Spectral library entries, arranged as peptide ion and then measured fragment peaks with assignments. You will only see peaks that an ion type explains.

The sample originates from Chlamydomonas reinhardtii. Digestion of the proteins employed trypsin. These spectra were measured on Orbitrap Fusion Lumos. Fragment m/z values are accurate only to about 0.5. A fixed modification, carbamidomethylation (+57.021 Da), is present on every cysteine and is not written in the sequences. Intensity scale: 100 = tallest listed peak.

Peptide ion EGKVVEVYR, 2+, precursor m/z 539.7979
396.28 23 b4-H2O
437.20 19 y3
475.37 11 y8²⁺
530.81 8 parent-H2O²⁺
566.26 37 y4
567.29 18 y4+i
625.30 11 b6-NH3
665.35 100 y5
666.38 16 y5+i
764.32 63 y6
How sure: confident, 99%

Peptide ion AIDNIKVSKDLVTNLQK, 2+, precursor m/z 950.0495
157.10 81 a2
185.13 48 b2
257.15 30 y2-H2O
258.17 50 y2-NH3
275.21 17 y2
300.17 26 b3
386.24 23 a4
388.26 21 y3
397.19 22 b4-NH3
414.23 100 b4
415.19 24 b4+i
499.31 38 a5
502.34 26 y4
510.28 22 b5-NH3
527.32 62 b5
528.25 19 b5+i
586.38 16 y5-NH3
603.39 63 y5
604.39 16 y5+i
638.41 16 b6-NH3
702.44 17 y6
726.48 12 a7
736.44 15 b7-H2O
754.45 43 b7
755.47 24 b7+i
815.55 19 y7
841.53 14 b8
930.59 18 y8
1084.69 15 b10
1127.65 12 y10-H2O
1145.74 52 y10
1146.72 29 y10+i
1227.75 21 y11-NH3
1244.83 40 y11
1245.75 23 y11+i
1372.89 41 y12
1373.89 22 y12+i
How sure: confident, 99%

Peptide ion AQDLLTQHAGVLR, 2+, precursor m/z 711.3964
175.13 18 y1
183.12 11 b2-NH3
200.07 22 b2
315.23 39 b3
411.25 21 b4-NH3
428.17 13 b4
444.37 23 y4
515.45 30 y5
524.25 16 b5-NH3
635.39 11 y6-NH3
652.42 47 y6
653.49 16 y6+i
780.54 29 y7
881.63 100 y8
978.58 26 b9
979.58 16 b9+i
994.70 67 y9
1107.73 21 y10
1222.77 51 y11
1223.83 15 y11+i
How sure: confident, 99%

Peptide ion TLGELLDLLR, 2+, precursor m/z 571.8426
175.17 12 y1
187.12 87 a2
215.25 17 b2
255.16 12 b3-NH3
272.17 7 b3
401.22 14 b4
516.29 6 y4
629.52 15 y5
630.33 5 y5+i
742.49 19 b7 or y6
871.63 22 y7
928.62 100 y8
940.60 5 a9
How sure: confident, 99%

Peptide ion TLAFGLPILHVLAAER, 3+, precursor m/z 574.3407
187.18 100 a2
215.17 34 b2
286.18 9 b3
358.17 5 y3-NH3
446.22 4 y4
454.64 10 y8²⁺ or b9-H2O²⁺
511.25 8 y9²⁺
559.35 16 y5
559.86 34 y10²⁺
658.38 26 y6
659.41 6 y6+i
753.98 5 y14²⁺
795.45 41 y7
796.56 17 y7+i
908.56 38 y8
909.64 13 y8+i
1021.69 9 y9
1022.68 7 y9+i
1118.73 58 y10
1119.74 36 y10+i
How sure: confident, 99%

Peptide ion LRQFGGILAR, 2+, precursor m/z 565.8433
175.13 95 y1
228.18 22 y2-H2O
253.23 51 b2-NH3
359.32 28 y3
381.17 27 b3-NH3
586.42 45 y6
659.37 29 b6
733.46 65 y7
734.40 22 y7+i
772.36 100 b7
861.48 63 y8
862.43 36 y8+i
885.46 47 b8
886.48 21 b8+i
1000.56 27 y9-NH3
How sure: confident, 99%